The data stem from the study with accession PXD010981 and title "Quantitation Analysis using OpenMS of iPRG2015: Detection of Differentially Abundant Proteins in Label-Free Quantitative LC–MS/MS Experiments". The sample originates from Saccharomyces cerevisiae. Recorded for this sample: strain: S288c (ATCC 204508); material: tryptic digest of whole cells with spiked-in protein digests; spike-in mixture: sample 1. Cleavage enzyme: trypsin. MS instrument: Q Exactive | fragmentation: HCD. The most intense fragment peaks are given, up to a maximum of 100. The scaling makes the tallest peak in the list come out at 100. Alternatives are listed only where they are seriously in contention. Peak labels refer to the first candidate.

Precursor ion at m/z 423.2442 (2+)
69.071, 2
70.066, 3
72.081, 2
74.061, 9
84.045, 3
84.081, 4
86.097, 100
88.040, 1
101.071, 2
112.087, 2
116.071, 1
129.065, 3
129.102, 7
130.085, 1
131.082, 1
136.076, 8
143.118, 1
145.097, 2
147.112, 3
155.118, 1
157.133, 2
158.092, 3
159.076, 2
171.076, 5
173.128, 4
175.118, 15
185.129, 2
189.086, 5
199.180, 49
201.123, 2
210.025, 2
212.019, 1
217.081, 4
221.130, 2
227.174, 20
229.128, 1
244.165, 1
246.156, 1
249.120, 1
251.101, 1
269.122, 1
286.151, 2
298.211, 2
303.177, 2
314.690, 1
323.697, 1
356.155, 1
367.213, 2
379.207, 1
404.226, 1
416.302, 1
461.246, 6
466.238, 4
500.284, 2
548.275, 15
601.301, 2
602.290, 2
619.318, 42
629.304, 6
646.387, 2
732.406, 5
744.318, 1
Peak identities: [(74.061, "T immonium"), (86.097, "L/I immonium"), (112.087, "R-NH3 immonium"), (131.082, "int AS-CO"), (157.133, "int LA-CO"), (158.092, "y1-NH3"), (159.076, "int AS"), (175.118, "y1"), (185.129, "int LA"), (199.180, "a2"), (227.174, "b2"), (229.128, "y2-NH3"), (246.156, "y2"), (298.211, "b3"), (404.226, "y4"), (461.246, "y5"), (548.275, "y6"), (601.301, "y7-H2O"), (602.290, "y7-NH3"), (619.318, "y7"), (732.406, "y8")]
Potential peptides:
- ILASGGTAR	98%
Mods: none | Calculated monoisotopic mass: 844.4767 Da | Error: -3.3 ppm | Bonds covered: 7 of 8 | Source protein: Bifunctional purine biosynthesis protein ADE17 (ADE17, P38009) | Protein positions: 32-40 | Species: Saccharomyces cerevisiae | Neutral mass: 844.474 Da | Order not shown by the fragments: G6-T7